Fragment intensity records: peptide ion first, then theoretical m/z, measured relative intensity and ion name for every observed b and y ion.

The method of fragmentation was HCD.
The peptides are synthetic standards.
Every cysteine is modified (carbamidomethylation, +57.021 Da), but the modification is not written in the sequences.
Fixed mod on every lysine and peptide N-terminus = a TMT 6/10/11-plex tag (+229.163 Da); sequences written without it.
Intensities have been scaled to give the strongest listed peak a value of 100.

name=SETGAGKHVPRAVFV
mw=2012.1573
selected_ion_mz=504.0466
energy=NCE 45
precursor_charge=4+
Mass;Abundance;ion
118.086;12;y1
317.202;19;b1
409.568;15;b8 3+
442.591;2;b9 3+
446.245;38;b2
523.314;7;y13 3+
526.975;19;b11 3+
545.319;100;b7 2+
547.292;12;b3
550.654;8;b12 3+
583.677;3;b13 3+
591.361;4;y5
604.314;38;b4
613.848;32;b8 2+
663.383;13;b9 2+
669.914;2;y10 2+
675.351;8;b5
688.414;71;y6
711.909;3;b10 2+
732.373;8;b6
733.943;4;y12 2+
784.467;3;y13 2+
787.482;10;y7
924.541;3;y8

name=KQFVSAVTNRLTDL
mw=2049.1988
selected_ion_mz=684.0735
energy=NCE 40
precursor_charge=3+
Mass;Abundance;ion
132.102;7;y1
247.129;5;y2
294.218;27;b1 2+
358.247;77;b2 2+
431.781;100;b3 2+
481.315;46;b4 2+
524.831;71;b5 2+
560.350;91;b6 2+
587.428;11;b1
609.884;48;b7 2+
617.362;5;y5
660.408;21;b8 2+
715.487;7;b2
717.429;12;b9 2+
731.405;6;y6
832.452;16;y7
862.555;5;b3
931.521;11;y8
1002.558;14;y9
1089.590;36;y10
1119.693;6;b6
1188.658;10;y11
1335.727;6;y12
1463.785;6;y13

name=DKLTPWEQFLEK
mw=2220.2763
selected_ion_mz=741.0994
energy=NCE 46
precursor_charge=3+
Mass;Abundance;ion
345.197;72;b1
351.731;48;b2 2+
376.276;100;y1
408.273;55;b3 2+
458.797;71;b4 2+
505.318;78;y2
507.323;11;b5 2+
600.363;16;b6 2+
618.402;60;y3
664.884;25;b7 2+
702.455;49;b2
728.914;12;b8 2+
765.471;35;y4
815.539;33;b3
893.529;11;y5
916.587;24;b4
1022.572;12;y6
1199.719;5;b6
1208.651;4;y7
1305.704;5;y8
1328.761;4;b7

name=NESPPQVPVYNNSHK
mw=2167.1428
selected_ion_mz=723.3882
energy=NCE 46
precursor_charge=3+
Mass;Abundance;ion
257.171;6;y2 2+
300.687;2;y3 2+
344.213;18;b1
376.276;38;y1
414.730;1;y5 2+
473.256;48;b2
513.335;19;y2
560.288;100;b3
600.367;10;y3
657.341;6;b4
714.410;4;y4
754.393;2;b5
828.453;4;y5
882.452;22;b6
981.520;4;b7
991.516;4;y6
1187.637;2;y8

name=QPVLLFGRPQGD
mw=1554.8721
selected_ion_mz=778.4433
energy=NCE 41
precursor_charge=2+
Mass;Abundance;ion
358.229;68;b1
416.178;28;y4
455.282;4;b2
554.350;23;b3
629.300;8;y6
667.434;31;b4
776.369;11;y7
780.518;18;b5
889.453;19;y8
927.586;6;b6
984.608;6;b7
1002.537;22;y9
1101.605;6;y10
1198.658;100;y11

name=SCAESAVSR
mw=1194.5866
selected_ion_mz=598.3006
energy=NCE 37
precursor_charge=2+
Mass;Abundance;ion
175.119;93;y1
317.202;29;b1
477.233;24;b2
519.289;50;y5
548.270;14;b3
677.313;42;b4
719.368;12;y7
764.345;47;b5
835.382;100;b6
879.399;27;y8
934.450;43;b7
1021.482;30;b8

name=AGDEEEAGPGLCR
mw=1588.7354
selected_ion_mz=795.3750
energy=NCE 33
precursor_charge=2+
Mass;Abundance;ion
175.119;34;y1
301.207;29;b1
335.150;8;y2
358.229;8;b2
448.234;3;y3
473.256;100;b3
505.255;2;y4
602.298;29;b4
659.329;16;y6
730.366;40;y7
731.341;27;b5
859.409;19;y8
860.383;38;b6
931.421;19;b7
988.452;34;y9
1117.494;32;y10
1142.516;8;b10
1255.600;6;b11
1289.543;13;y12
1415.631;5;b12